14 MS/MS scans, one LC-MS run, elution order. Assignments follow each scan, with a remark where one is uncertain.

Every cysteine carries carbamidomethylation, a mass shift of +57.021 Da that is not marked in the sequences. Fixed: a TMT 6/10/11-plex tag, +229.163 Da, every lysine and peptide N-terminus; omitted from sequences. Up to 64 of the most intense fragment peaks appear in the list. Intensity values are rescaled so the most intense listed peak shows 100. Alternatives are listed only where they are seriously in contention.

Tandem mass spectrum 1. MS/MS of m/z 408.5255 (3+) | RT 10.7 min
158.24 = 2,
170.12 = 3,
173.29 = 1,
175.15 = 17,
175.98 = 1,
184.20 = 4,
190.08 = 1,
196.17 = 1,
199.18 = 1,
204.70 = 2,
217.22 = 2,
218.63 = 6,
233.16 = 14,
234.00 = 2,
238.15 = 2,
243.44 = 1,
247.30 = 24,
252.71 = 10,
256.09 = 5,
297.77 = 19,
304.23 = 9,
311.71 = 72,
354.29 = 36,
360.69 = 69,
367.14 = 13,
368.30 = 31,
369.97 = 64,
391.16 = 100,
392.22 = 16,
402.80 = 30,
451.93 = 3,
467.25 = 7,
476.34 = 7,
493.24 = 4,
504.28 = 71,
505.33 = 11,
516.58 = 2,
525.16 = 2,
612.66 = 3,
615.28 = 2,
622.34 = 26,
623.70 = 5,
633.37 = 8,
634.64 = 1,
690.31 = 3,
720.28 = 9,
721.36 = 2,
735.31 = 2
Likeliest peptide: HS(+79.97)GEISER [almost certain]
Matched peaks:
175.15: y(1)
304.23: y(2)
391.16: y(3)
504.28: y(4)
252.71: y(4)^2
633.37: y(5)
690.31: y(6)
367.14: b(1)
184.20: b(1)^2
720.28: b(4)
360.69: b(4)^2
525.16: b(7)^2
615.28: y(5)-18
218.63: b(2)-98^2
493.24: b(3)-98
247.30: b(3)-98^2
622.34: b(4)-98
311.71: b(4)-98^2
735.31: b(5)-98
368.30: b(5)-98^2
476.34: b(7)-98^2
402.80: p-18^3
392.22: y(3)+i
505.33: y(4)+i
721.36: b(4)+i

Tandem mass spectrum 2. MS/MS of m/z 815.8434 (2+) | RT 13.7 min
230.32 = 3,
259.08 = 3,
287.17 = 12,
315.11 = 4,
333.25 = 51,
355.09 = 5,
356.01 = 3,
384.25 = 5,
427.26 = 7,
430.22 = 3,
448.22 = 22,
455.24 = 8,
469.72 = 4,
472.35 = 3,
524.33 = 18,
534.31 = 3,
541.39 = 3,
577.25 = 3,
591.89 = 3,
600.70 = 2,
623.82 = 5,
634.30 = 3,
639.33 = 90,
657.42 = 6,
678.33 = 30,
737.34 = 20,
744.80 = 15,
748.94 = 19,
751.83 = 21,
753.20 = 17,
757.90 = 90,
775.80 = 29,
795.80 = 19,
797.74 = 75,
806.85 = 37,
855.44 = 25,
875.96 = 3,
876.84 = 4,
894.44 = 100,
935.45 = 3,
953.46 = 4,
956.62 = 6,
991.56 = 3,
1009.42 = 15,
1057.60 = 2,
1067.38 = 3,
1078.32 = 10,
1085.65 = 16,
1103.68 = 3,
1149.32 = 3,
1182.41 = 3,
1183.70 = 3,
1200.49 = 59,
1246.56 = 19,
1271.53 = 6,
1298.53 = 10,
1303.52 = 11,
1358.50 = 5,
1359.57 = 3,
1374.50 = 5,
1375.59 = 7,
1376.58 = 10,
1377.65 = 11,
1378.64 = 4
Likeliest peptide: GPAS(+79.97)DSETEDASR [almost certain]
Matched peaks:
333.25: y(3)
448.22: y(4)
577.25: y(5)
678.33: y(6)
894.44: y(8)
1009.42: y(9)
287.17: b(1)
384.25: b(2)
455.24: b(3)
737.34: b(5)
953.46: b(7)
1298.53: b(10)
315.11: y(3)-18
430.22: y(4)-18
991.56: y(9)-18
1078.32: y(10)-98
1246.56: y(12)-98
623.82: y(12)-98^2
524.33: b(4)-98
639.33: b(5)-98
855.44: b(7)-98
935.45: b(7)-18
956.62: b(8)-98
1085.65: b(9)-98
1200.49: b(10)-98
1271.53: b(11)-98
1358.50: b(12)-98
427.26: a(3)
806.85: p-18^2
1359.57: b(12)-98+i

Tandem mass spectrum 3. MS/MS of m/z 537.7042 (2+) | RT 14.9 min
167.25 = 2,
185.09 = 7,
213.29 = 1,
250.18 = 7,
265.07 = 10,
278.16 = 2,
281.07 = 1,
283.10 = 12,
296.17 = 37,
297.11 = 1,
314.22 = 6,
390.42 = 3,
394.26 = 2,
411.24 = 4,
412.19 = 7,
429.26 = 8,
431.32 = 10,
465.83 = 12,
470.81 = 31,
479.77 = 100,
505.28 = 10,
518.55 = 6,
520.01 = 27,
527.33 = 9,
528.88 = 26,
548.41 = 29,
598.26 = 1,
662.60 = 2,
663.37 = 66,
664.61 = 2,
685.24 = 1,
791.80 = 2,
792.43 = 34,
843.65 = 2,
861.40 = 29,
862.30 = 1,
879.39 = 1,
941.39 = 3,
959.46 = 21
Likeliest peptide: CSADES(+79.97)P [almost certain]
Matched peaks:
283.10: y(2)
412.19: y(3)
527.33: y(4)
390.42: b(1)
548.41: b(3)
663.37: b(4)
792.43: b(5)
959.46: b(6)
185.09: y(2)-98
265.07: y(2)-18
314.22: y(3)-98
394.26: y(3)-18
429.26: y(4)-98
861.40: b(6)-98
941.39: b(6)-18
528.88: p-18^2
862.30: b(6)-98+i

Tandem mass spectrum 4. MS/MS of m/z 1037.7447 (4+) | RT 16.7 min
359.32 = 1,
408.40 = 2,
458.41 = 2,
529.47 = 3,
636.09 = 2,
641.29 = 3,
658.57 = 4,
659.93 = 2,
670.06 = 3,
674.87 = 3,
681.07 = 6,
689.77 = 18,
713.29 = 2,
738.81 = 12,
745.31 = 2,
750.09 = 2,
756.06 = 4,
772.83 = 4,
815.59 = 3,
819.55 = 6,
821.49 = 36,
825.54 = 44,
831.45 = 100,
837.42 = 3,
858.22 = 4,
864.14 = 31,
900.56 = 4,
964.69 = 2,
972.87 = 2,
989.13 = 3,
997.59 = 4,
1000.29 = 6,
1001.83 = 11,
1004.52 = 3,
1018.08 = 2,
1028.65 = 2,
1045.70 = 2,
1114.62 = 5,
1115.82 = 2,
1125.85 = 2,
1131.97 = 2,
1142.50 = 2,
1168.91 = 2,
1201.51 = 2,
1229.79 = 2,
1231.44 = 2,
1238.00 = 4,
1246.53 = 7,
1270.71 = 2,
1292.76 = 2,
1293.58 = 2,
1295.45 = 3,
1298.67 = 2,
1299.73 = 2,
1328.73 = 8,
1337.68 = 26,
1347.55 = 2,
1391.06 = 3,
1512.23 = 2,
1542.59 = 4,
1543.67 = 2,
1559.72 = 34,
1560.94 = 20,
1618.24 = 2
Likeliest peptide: EVAENQQNQSSDPEEEKGSQPPPAAES(+79.97)QSSLRR [less likely] or EVAENQQNQSSDPEEEKGSQPPPAAESQSS(+79.97)LRR [less likely] or EVAENQQNQSSDPEEEKGSQPPPAAESQS(+79.97)SLRR [less likely]
Localization is not certain.
Matched peaks, assuming the first:
738.81: y(13)^2
1295.45: y(21)^2
864.14: y(21)^3
359.32: b(1)
458.41: b(2)
529.47: b(3)
658.57: b(4)
900.56: b(6)
1028.65: b(7)
1270.71: b(9)
1559.72: b(12)
815.59: y(7)-98
408.40: y(7)-98^2
825.54: y(16)-98^2
1391.06: y(24)-98^2
689.77: y(13)-98^2 or y(12)^2
831.45: y(21)-98^3 or y(20)^3

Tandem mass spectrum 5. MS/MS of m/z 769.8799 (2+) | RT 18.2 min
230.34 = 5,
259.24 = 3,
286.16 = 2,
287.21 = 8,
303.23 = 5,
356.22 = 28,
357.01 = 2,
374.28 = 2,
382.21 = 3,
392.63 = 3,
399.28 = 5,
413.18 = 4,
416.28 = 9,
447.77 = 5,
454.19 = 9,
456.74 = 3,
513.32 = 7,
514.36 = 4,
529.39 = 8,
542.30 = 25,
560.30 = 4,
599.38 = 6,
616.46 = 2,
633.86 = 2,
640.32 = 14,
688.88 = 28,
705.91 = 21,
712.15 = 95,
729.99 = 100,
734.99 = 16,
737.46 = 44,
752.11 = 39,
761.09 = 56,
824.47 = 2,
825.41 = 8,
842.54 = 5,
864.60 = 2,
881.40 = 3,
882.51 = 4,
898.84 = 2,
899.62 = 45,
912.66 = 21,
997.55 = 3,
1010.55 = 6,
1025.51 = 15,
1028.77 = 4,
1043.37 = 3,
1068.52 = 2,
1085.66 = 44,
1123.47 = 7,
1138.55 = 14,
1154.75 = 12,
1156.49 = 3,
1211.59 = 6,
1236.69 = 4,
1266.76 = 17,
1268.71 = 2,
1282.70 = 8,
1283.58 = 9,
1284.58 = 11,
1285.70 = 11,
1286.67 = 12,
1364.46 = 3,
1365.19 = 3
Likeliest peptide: GS(+79.97)GEGQGQILQR [almost certain]
Matched peaks:
303.23: y(2)
416.28: y(3)
529.39: y(4)
842.54: y(7)
899.62: y(8)
1085.66: y(10)
287.21: b(1)
454.19: b(2)
640.32: b(4)
825.41: b(6)
1123.47: b(9)
1236.69: b(10)
286.16: y(2)-17
399.28: y(3)-17
824.47: y(7)-18
1068.52: y(10)-17
1154.75: y(11)-98
356.22: b(2)-98
542.30: b(4)-98
599.38: b(5)-98
1025.51: b(9)-98
1138.55: b(10)-98
1266.76: b(11)-98
259.24: a(1)
761.09: p-18^2

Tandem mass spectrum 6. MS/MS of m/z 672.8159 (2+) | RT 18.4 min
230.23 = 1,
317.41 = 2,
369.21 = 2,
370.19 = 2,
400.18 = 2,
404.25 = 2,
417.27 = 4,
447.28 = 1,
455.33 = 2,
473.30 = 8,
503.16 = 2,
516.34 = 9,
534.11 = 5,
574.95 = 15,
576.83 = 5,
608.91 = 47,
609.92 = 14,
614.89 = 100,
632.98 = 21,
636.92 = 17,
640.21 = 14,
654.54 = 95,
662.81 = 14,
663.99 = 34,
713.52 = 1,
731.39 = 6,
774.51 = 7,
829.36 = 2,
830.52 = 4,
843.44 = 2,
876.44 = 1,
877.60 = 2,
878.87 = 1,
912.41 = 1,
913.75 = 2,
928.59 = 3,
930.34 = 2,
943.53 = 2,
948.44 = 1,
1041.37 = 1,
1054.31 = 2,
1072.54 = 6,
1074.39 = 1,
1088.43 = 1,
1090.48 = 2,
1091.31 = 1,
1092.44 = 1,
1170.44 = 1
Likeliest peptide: SSS(+79.97)EEVLER [highly likely]
Matched peaks:
417.27: y(3)
516.34: y(4)
774.51: y(6)
829.36: b(5)
928.59: b(6)
400.18: y(3)-17
843.44: y(7)-98
473.30: b(3)-98
731.39: b(5)-98
830.52: b(6)-98
943.53: b(7)-98
1072.54: b(8)-98
663.99: p-18^2

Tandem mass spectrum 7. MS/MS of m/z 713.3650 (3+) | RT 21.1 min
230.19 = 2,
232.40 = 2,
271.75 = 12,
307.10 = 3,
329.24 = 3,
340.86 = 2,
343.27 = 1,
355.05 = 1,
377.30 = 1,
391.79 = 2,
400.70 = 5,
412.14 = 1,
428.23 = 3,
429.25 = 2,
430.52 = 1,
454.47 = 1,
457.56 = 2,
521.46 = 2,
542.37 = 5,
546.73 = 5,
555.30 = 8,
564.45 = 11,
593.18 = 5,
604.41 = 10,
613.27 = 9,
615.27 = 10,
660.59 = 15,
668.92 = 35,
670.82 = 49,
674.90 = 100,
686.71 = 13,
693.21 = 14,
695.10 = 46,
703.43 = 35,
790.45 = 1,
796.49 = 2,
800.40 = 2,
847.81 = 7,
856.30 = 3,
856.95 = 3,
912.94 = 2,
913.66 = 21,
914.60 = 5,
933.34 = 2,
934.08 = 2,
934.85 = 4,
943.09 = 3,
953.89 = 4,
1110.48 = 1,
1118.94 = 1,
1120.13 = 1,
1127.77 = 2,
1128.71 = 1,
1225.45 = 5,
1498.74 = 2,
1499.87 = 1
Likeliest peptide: VTSSVPLPSGSTSS(+79.97)PGRGR [highly likely] or VTSSVPLPSGSTS(+79.97)SPGRGR [less likely]
Localization is not certain.
Matched peaks, assuming the first:
542.37: y(5)
271.75: y(5)^2
521.46: y(10)^2
1225.45: y(12)
613.27: y(12)^2
329.24: b(1)
604.41: b(4)
703.43: b(5)
913.66: b(7)
953.89: b(17)^2
428.23: y(4)-17
1498.74: b(14)-98
564.45: y(12)-98^2 or y(17)-18^3
914.60: b(7)+i
1499.87: b(14)-98+i

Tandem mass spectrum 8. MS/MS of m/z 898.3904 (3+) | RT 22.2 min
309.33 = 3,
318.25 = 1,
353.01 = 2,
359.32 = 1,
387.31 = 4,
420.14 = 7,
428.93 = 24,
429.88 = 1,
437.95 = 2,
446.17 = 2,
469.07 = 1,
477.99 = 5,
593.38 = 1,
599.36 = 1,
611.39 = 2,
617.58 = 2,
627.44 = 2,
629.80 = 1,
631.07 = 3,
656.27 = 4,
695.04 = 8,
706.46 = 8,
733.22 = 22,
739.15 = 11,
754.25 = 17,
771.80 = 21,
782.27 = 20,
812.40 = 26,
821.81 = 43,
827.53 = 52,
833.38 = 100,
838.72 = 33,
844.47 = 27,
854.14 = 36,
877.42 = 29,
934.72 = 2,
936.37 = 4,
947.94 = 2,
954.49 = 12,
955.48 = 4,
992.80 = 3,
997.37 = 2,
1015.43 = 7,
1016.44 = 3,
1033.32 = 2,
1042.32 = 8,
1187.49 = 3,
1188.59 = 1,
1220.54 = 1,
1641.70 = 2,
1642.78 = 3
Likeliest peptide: GSSRS(+79.97)ST(+79.97)PKGDM(+15.99)SAVNDESF [less likely] or GSSRSS(+79.97)T(+79.97)PKGDM(+15.99)SAVNDESF [less likely] or GSSRS(+79.97)S(+79.97)TPKGDM(+15.99)SAVNDESF [less likely] or GS(+79.97)SRSST(+79.97)PKGDM(+15.99)SAVNDESF [less likely]
Localization is not certain.
Matched peaks, assuming the first:
611.39: y(5)
1015.43: y(9)
1187.49: y(11)
1641.70: y(13)
821.81: y(13)^2
309.33: b(4)^2
754.25: b(9)^2
782.27: b(10)^2
1042.32: b(15)^2
695.04: b(15)^3
771.80: b(17)^3
812.40: y(13)-18^2
387.31: b(6)-98^2
954.49: b(7)-98
477.99: b(7)-98^2
733.22: b(16)^3 or b(10)-98^2
739.15: y(17)-18^3 or b(17)-98^3
1016.44: y(9)+i
1188.59: y(11)+i

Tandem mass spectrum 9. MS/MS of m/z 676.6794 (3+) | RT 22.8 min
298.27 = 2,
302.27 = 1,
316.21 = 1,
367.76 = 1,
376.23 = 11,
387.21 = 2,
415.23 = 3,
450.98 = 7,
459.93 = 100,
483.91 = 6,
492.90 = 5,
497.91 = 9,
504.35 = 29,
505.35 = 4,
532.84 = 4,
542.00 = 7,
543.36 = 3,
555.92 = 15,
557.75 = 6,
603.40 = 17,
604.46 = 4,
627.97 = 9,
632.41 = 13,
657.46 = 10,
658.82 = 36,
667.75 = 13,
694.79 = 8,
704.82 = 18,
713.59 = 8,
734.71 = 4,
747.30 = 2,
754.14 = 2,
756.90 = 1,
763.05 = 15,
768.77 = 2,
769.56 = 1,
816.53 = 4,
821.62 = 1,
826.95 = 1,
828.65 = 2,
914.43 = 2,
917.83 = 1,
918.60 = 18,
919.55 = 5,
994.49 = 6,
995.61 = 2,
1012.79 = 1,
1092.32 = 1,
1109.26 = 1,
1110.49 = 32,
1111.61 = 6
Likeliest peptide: SAQGSSS(+79.97)PVPSMVQK [highly likely]
Matched peaks:
376.23: y(1)
504.35: y(2)
603.40: y(3)
918.60: y(6)
459.93: y(6)^2
557.75: y(8)^2
914.43: b(7)
1110.49: b(9)
555.92: b(9)^2
713.59: b(12)^2
763.05: b(13)^2
816.53: b(7)-98
994.49: b(8)-17
632.41: a(5) or y(9)-18^2
505.35: y(2)+i
919.55: y(6)+i
995.61: b(8)-17+i
1111.61: b(9)+i

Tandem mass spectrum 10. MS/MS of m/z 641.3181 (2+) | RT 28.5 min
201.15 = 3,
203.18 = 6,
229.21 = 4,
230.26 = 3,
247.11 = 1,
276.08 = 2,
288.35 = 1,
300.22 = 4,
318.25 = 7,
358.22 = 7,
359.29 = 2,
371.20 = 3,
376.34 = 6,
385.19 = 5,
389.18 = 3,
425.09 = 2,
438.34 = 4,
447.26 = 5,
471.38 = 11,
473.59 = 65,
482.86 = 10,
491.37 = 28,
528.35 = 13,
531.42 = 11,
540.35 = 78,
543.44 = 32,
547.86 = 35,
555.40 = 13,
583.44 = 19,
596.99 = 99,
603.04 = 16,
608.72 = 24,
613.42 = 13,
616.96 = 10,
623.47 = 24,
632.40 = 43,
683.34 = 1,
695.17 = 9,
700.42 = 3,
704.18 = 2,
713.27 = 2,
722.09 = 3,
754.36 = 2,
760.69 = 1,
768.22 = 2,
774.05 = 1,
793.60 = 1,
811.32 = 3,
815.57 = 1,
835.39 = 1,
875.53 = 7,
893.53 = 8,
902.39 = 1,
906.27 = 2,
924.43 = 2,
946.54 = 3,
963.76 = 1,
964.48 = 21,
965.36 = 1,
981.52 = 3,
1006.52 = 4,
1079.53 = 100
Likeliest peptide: QLGS(+79.97)PTADLA [almost certain]
Matched peaks:
203.18: y(2)
318.25: y(3)
389.18: y(4)
811.32: y(8)
924.43: y(9)
358.22: b(1)
471.38: b(2)
528.35: b(3)
695.17: b(4)
893.53: b(6)
964.48: b(7)
1079.53: b(8)
300.22: y(3)-18
371.20: y(4)-18
713.27: y(8)-98
875.53: b(6)-18
946.54: b(7)-18
981.52: b(8)-98
632.40: p-18^2
965.36: b(7)+i

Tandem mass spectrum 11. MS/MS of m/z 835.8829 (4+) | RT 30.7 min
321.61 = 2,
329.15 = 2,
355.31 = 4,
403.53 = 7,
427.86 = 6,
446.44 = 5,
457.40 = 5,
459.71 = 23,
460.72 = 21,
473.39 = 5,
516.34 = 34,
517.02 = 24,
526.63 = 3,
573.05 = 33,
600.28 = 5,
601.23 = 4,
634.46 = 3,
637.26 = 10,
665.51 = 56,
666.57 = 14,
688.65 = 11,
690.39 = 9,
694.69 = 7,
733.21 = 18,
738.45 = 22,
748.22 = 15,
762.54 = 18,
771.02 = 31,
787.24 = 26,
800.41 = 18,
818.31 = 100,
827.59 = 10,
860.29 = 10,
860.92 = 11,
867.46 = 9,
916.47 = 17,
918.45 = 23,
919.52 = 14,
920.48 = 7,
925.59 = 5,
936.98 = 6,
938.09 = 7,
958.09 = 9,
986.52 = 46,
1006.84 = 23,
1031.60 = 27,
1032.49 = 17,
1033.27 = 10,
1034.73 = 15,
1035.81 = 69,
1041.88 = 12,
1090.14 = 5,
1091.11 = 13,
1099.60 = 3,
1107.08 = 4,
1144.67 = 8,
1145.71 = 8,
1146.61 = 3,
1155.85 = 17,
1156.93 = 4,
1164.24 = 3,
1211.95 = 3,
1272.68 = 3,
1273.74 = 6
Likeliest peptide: VQSGM(+15.99)GLILQGYES(+79.97)GS(+79.97)EEEGEIHEK [highly likely] or VQSGM(+15.99)GLILQGY(+79.97)ES(+79.97)GSEEEGEIHEK [less likely] or VQSGM(+15.99)GLILQGY(+79.97)ESGS(+79.97)EEEGEIHEK [less likely]
Localization is not certain.
Matched peaks, assuming the first:
321.61: y(3)^2
600.28: y(8)^2
860.29: y(12)^2
1034.73: y(15)^2
690.39: y(15)^3
733.21: y(16)^3
1155.85: y(17)^2
771.02: y(17)^3
1211.95: y(18)^2
329.15: b(1)
457.40: b(2)
918.45: b(7)
1031.60: b(8)
1144.67: b(9)
573.05: b(9)^2
1272.68: b(10)
867.46: y(5)-17
958.09: b(16)-98^2
516.34: a(3)
748.22: b(5) or y(10)^2
1006.84: b(16)^2 or y(14)^2
919.52: b(7)+i
1032.49: b(8)+i

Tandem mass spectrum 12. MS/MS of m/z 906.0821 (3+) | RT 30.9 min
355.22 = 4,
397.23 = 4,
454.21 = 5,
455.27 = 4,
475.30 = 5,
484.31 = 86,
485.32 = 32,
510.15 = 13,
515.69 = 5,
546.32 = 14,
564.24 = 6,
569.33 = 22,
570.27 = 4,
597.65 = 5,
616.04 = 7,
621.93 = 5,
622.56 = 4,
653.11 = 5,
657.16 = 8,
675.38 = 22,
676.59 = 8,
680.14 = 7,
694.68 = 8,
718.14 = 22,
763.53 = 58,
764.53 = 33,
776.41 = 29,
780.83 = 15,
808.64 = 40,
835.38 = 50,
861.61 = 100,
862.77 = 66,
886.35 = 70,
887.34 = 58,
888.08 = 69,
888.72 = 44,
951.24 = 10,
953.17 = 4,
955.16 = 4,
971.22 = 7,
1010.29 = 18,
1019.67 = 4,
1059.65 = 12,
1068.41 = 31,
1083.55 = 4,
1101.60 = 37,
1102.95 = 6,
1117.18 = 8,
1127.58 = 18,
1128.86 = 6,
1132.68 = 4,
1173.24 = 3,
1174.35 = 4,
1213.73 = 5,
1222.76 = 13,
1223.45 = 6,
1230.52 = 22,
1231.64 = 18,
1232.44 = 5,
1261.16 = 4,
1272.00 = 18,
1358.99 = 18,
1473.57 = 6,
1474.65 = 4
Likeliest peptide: SGTAETEPVEQDSS(+79.97)QPS(+79.97)LPLVR [more likely than not] or SGTAETEPVEQDS(+79.97)SQPS(+79.97)LPLVR [less likely]
Localization is not certain.
Matched peaks, assuming the first:
484.31: y(4)
861.61: y(7)
622.56: y(10)^2
808.64: y(13)^2
971.22: y(16)^2
475.30: b(3)
546.32: b(4)
675.38: b(5)
776.41: b(6)
1101.60: b(9)
1230.52: b(10)
1473.57: b(12)
780.83: b(13)^2
1272.00: b(21)^2
763.53: y(7)-98
1083.55: b(9)-18
1068.41: b(18)-98^2
1173.24: b(20)-98^2
1222.76: b(21)-98^2
485.32: y(4)+i
862.77: y(7)+i
1231.64: b(10)+i
1474.65: b(12)+i

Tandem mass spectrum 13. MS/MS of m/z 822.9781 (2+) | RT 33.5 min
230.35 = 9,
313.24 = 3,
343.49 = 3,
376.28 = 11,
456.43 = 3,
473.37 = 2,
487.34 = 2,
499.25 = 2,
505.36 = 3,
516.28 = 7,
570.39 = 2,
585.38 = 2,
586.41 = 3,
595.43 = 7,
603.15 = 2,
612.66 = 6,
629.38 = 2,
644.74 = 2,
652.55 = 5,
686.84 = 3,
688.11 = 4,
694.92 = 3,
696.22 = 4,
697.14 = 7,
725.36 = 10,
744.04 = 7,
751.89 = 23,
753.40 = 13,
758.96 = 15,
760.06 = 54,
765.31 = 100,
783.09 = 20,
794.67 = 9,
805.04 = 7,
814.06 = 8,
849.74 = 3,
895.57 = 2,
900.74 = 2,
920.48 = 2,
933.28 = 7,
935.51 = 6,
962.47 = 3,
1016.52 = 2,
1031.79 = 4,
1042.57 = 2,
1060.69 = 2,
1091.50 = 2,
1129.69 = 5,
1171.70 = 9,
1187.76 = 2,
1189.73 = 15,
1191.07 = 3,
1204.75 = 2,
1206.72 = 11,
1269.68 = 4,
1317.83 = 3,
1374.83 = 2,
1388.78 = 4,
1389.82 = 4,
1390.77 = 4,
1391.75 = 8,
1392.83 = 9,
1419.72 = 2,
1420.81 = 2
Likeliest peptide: ILRLS(+79.97)TFEK [almost certain]
Matched peaks:
376.28: y(1)
505.36: y(2)
652.55: y(3)
753.40: y(4)
920.48: y(5)
1189.73: y(7)
343.49: b(1)
456.43: b(2)
612.66: b(3)
725.36: b(4)
1269.68: b(8)
935.51: y(6)-98
1204.75: y(8)-98
794.67: b(5)-98
895.57: b(6)-98
1042.57: b(7)-98
1171.70: b(8)-98 or y(7)-18
814.06: p-18^2

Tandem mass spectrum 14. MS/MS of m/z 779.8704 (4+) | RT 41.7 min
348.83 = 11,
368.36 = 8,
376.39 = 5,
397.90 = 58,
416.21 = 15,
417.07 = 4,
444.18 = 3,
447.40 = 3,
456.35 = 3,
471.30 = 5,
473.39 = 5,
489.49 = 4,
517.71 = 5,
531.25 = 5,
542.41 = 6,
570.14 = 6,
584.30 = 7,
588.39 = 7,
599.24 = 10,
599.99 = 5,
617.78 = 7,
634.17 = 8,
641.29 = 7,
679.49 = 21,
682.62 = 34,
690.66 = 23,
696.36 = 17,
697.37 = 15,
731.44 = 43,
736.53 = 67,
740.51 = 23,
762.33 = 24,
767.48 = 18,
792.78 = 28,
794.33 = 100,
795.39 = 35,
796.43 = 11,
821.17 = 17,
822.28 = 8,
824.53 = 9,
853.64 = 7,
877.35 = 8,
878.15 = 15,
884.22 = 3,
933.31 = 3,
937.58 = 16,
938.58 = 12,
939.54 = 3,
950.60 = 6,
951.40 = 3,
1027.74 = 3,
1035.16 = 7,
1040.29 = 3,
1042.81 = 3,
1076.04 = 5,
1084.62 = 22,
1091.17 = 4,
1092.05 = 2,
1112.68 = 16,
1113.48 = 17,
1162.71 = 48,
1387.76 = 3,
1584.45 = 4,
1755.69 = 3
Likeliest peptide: DVSGFSDPYCLLGIEQGVGVPGGS(+79.97)PGSR [almost certain]
Matched peaks:
416.21: y(4)
794.33: y(8)
397.90: y(8)^2
447.40: y(9)^2
950.60: y(10)
617.78: y(13)^2
682.62: y(14)^2
767.48: y(16)^2
444.18: b(2)
531.25: b(3)
588.39: b(4)
937.58: b(7)
821.17: b(13)^2
1112.68: b(19)^2
542.41: y(6)-98
599.24: y(7)-98
696.36: y(8)-98
348.83: y(8)-98^2
679.49: b(10)^2 or y(7)-18
417.07: y(4)+i
795.39: y(8)+i
938.58: b(7)+i

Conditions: Species of origin: Homo sapiens. The sample: strain: ALL-5 primary acute lymphoblastic leukemia cells; material: cells (G1 phase, elutriated); health: acute lymphoblastic leukemia; medium: Iscove's Modified Dulbecco's Medium with supplements; extract: phosphopeptide enriched (TiO2 and Fe-NTA). Digestion protease: trypsin. Spectra from Orbitrap Fusion Lumos. Fragment m/z values are accurate only to about 0.5.